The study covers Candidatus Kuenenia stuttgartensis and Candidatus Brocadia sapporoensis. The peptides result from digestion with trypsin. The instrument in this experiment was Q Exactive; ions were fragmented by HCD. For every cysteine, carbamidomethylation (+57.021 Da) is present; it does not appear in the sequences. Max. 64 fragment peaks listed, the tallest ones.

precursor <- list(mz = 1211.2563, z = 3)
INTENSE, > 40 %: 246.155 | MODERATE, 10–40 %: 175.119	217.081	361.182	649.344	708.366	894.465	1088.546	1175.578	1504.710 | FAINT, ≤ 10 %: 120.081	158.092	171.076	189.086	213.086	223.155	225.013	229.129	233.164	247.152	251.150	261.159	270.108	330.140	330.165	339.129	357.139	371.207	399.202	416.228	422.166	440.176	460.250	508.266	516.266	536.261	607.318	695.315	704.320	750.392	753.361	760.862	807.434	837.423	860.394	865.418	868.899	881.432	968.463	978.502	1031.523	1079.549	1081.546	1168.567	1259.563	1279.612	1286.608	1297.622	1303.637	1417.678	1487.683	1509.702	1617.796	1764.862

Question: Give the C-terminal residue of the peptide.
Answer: Arginine, symbol R.

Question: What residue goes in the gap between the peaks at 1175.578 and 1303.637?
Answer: The gap amounts to 128.059; the matching residue is glutamine (Q) at residue mass 128.059.

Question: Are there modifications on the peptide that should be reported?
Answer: None to report.

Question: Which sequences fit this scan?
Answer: TDLPGPFHITMSPDGSTLFISNQSGHSVTFVDAR [0.99]

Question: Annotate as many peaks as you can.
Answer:
120.081 imm(F)
158.092 y1-NH3
175.119 y1
189.086 a2
213.086 internal PD
217.081 b2
223.155 internal HI-CO
229.129 y2-NH3
233.164 internal LF-CO
246.155 y2
251.150 internal HI
261.159 internal LF
270.108 internal PDG
330.140 internal SNQ
330.165 b3
357.139 internal SPDG
361.182 y3
399.202 internal PGPF
460.250 y4
516.266 y9++
536.261 y10-NH3++
607.318 y5
649.344 internal PGPFHI
708.366 y6
807.434 y7
837.423 a8
865.418 b8
868.899 b17-H2O++
894.465 y8
978.502 b9
1031.523 y9
1079.549 b10
1088.546 y10
1175.578 y11
1279.612 b12-H2O
1286.608 y12-NH3
1297.622 b12
1303.637 y12
1417.678 y13
1487.683 y14-NH3
1504.710 y14
1509.702 b14
1617.796 y15
1764.862 y16

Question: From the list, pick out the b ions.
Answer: b2, b3, b8, b9, b10, b12 and b14.

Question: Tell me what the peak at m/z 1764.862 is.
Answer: m/z 1764.862, ion y16, the last 16 residues (FISNQSGHSVTFVDAR), charge 1+.

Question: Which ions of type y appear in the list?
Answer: y1, y2, y3, y4, y5, y6, y7, y8, y9, y10, y11, y12, y13, y14, y15 and y16.